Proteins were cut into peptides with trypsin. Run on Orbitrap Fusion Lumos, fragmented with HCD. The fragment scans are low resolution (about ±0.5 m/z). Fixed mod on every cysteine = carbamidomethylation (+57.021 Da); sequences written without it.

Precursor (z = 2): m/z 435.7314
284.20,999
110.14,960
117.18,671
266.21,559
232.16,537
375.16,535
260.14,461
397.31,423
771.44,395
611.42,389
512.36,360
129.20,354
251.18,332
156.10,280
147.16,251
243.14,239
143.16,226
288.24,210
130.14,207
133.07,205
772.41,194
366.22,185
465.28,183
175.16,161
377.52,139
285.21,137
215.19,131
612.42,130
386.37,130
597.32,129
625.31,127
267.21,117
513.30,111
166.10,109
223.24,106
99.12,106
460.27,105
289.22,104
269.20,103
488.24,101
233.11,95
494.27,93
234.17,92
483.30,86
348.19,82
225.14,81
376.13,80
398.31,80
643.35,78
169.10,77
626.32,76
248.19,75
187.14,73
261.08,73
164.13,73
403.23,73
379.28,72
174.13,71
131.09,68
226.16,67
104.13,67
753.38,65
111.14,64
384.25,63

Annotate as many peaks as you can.
147.16: y1 +K | 284.20: y2 +H | 397.31: y3 +I | 512.36: y4 +D | 611.42: y5 +V | 771.44: y6 +C | 386.37: y6++ | 260.14: b2 +VC | 129.20: y1-H2O | 266.21: y2-H2O | 379.28: y3-H2O | 494.27: y4-H2O | 753.38: y6-H2O | 232.16: a2 | 110.14: imm. H | 398.31: y3 M+1 | 513.30: y4 M+1 | 612.42: y5 M+1 | 772.41: y6 M+1

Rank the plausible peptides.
{"VCVDIHK": 0.99}

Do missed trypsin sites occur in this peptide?
None were missed.

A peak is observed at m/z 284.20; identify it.
Ion y2 is the peak at m/z 284.20: the last 2 residues (HK), charge 1+.